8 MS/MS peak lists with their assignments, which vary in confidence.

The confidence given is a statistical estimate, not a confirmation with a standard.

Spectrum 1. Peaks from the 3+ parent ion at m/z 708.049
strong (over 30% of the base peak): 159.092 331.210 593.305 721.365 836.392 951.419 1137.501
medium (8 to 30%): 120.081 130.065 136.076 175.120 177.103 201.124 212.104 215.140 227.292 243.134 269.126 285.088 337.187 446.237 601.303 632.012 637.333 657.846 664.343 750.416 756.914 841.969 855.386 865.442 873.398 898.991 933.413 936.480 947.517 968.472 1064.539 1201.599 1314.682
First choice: LDPNGIVVLHQADIGEYLR
Confidence in the match: very high
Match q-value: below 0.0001; Precursor neutral mass: 2121.125 Da
Assigned peaks:
m/z 756.914: y13^2
m/z 1201.599: y10
m/z 936.480: y8
m/z 1064.539: y9
m/z 750.416: y6
m/z 601.303: y10^2
m/z 175.120: y1
m/z 841.969: y15^2
m/z 898.991: y16^2
m/z 136.076: imm Y
m/z 201.124: a2
m/z 269.126: PNG internal
m/z 947.517: y17^2
m/z 1314.682: y11
m/z 865.442: y7
m/z 637.333: y5
m/z 632.012: y17^3
m/z 657.846: y11^2

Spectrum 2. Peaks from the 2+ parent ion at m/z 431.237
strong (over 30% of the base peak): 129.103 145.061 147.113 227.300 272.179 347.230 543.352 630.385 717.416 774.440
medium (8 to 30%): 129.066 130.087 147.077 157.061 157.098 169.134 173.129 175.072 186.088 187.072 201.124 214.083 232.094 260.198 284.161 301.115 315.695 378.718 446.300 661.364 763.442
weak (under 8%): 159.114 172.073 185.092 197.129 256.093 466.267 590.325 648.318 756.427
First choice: SGSSPVSLK
Confidence in the match: very high
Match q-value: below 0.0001; Precursor neutral mass: 860.459 Da
Assigned peaks:
m/z 543.352: y5
m/z 145.061: b2
m/z 147.113: y1
m/z 717.416: y7
m/z 347.230: y3
m/z 630.385: y6
m/z 129.103: y1-H2O
m/z 272.179: y5^2
m/z 774.440: y8
m/z 214.083: b3-H2O
m/z 284.161: SPV internal
m/z 130.087: y1-NH3
m/z 173.129: SL-CO internal
m/z 232.094: b3
m/z 147.077: SS-CO internal
m/z 301.115: b4-H2O
m/z 260.198: y2
m/z 378.718: y8-H2O^2
m/z 446.300: y4
m/z 315.695: y6^2
m/z 157.061: SS-H2O internal
m/z 157.098: SP-CO internal
m/z 201.124: SL internal
m/z 169.134: PV-CO internal
m/z 175.072: SS internal
m/z 756.427: y8-H2O
m/z 197.129: PV internal
m/z 185.092: SP internal

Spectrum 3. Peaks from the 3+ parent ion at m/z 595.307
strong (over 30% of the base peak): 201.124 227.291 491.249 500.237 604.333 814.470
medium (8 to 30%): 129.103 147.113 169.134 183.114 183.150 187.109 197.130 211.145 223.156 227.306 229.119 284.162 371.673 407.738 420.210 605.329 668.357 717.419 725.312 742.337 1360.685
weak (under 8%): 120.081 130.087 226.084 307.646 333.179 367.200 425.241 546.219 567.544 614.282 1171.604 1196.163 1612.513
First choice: DLPVSTDNQPLLASGEK
Confidence in the match: very high
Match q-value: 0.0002; Precursor neutral mass: 1782.899 Da
Assigned peaks:
m/z 201.124: a2
m/z 814.470: y8
m/z 604.333: y6
m/z 491.249: y5
m/z 500.237: PVSTD internal
m/z 169.134: PV-CO internal
m/z 229.119: b2
m/z 717.419: y7
m/z 420.210: y4
m/z 187.109: VS internal
m/z 407.738: y8^2
m/z 129.103: y1-H2O
m/z 284.162: PVS internal
m/z 197.130: PV internal
m/z 183.150: LP-CO internal
m/z 147.113: y1
m/z 211.145: LP internal
m/z 333.179: y3
m/z 614.282: PVSTDN internal
m/z 1171.604: y11
m/z 425.241: b4
m/z 130.087: y1-NH3

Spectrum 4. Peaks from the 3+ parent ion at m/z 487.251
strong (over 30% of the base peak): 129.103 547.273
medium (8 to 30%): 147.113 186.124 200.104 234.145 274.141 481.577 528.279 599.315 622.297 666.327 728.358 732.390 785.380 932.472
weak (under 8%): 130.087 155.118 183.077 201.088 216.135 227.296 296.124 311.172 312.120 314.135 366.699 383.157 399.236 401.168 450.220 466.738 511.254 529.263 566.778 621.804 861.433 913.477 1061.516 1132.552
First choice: KAQAEAEGKPSESK
Confidence in the match: very high
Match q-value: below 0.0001; Precursor neutral mass: 1458.731 Da
Assigned peaks:
m/z 129.103: y1-H2O
m/z 547.273: y5
m/z 234.145: y2
m/z 186.124: GK internal
m/z 732.390: y7
m/z 200.104: AQ internal
m/z 599.315: b6
m/z 274.141: y5^2
m/z 481.577: precursor-NH3^3
m/z 528.279: b5
m/z 147.113: y1
m/z 622.297: y12-NH3^2
m/z 728.358: b7
m/z 666.327: y13^2
m/z 932.472: y9
m/z 785.380: b8
m/z 450.220: y4
m/z 621.804: y12-H2O^2
m/z 1132.552: y11
m/z 401.168: AEAE internal
m/z 130.087: y1-NH3
m/z 861.433: y8
m/z 529.263: y5-H2O
m/z 314.135: PSE internal
m/z 201.088: AE internal
m/z 566.778: y11^2
m/z 399.236: b4
m/z 296.124: PSE-H2O internal
m/z 183.077: AE-H2O internal
m/z 1061.516: y10
m/z 511.254: b5-NH3
m/z 366.699: y7^2
m/z 466.738: y9^2
m/z 311.172: b3-NH3
m/z 913.477: b9
m/z 216.135: y2-H2O

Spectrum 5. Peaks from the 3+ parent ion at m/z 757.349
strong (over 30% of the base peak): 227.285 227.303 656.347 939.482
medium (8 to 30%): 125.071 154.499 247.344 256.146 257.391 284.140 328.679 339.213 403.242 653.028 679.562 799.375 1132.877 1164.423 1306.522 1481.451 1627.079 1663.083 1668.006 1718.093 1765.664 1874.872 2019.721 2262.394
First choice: VPEEGWTMQDGTPWPGNNVR
Confidence in the match: low
Precursor neutral mass: 2269.025 Da
Assigned peaks:
m/z 656.347: y6
m/z 939.482: y8
m/z 799.375: b7
m/z 328.679: y6^2

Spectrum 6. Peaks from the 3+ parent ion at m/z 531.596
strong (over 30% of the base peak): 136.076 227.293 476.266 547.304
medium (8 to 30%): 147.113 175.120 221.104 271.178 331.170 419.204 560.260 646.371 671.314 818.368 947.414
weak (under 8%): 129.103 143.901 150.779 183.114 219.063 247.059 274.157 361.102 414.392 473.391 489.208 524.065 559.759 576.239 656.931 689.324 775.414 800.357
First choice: YSTHSLEEVAGMIR
Confidence in the match: very high
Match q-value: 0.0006; Precursor neutral mass: 1591.766 Da
Assigned peaks:
m/z 547.304: y5
m/z 476.266: y4
m/z 136.076: imm Y
m/z 947.414: b8
m/z 818.368: b7
m/z 646.371: y6
m/z 175.120: y1
m/z 271.178: y2-NH3
m/z 671.314: b6-H2O
m/z 800.357: b7-H2O
m/z 576.239: b5
m/z 689.324: b6
m/z 775.414: y7
m/z 489.208: b4
m/z 274.157: y5^2

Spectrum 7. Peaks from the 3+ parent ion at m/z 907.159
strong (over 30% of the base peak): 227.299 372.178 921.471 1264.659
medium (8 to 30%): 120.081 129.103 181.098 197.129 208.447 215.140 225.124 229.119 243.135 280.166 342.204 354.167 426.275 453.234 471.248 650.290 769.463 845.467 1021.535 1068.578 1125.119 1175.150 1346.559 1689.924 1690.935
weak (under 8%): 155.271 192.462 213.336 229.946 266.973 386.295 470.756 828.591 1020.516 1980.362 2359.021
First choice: ELEVLGLFEPTVKPFVPSFSDQLK
Confidence in the match: high
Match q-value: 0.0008; Precursor neutral mass: 2718.455 Da
Assigned peaks:
m/z 1264.659: y11
m/z 921.471: y8
m/z 372.178: b3
m/z 243.135: b2
m/z 215.140: a2
m/z 354.167: b3-H2O
m/z 225.124: b2-H2O
m/z 845.467: y15^2
m/z 129.103: y1-H2O
m/z 1690.935: y15 isotope
m/z 1068.578: y19^2
m/z 197.129: VP internal
m/z 453.234: b4-H2O
m/z 120.081: imm F
m/z 1125.119: y20^2
m/z 1689.924: y15
m/z 229.119: EV internal
m/z 426.275: PTVK internal
m/z 342.204: LEV internal
m/z 471.248: b4

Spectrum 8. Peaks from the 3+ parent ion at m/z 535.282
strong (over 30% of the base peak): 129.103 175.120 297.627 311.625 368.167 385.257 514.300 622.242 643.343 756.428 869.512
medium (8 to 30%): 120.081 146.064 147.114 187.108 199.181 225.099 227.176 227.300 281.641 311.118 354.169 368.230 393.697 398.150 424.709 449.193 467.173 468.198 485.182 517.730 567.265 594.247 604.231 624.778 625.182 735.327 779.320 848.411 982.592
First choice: [Acetyl]-MHSSHLLLEEPIR
Confidence in the match: very high
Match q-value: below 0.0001; Precursor neutral mass: 1602.824 Da
Assigned peaks:
m/z 756.428: y6
m/z 643.343: y5
m/z 622.242: b5
m/z 869.512: y7
m/z 311.625: b5^2
m/z 385.257: y3
m/z 368.167: b6^2
m/z 175.120: y1
m/z 514.300: y4
m/z 604.231: b5-H2O
m/z 735.327: b6
m/z 368.230: y3-NH3
m/z 594.247: a5
m/z 424.709: b7^2
m/z 467.173: b4-H2O
m/z 199.181: LL-CO internal
m/z 485.182: b4
m/z 311.118: b2
m/z 982.592: y8
m/z 146.064: a1
m/z 848.411: b7
m/z 449.193: HSSH internal
m/z 225.099: HS internal
m/z 227.176: LL internal
m/z 398.150: b3

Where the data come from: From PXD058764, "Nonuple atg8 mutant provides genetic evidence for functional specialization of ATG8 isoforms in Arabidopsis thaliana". Organism of origin: Arabidopsis thaliana. The digestion used trypsin. These are HCD spectra acquired on Orbitrap Exploris 480.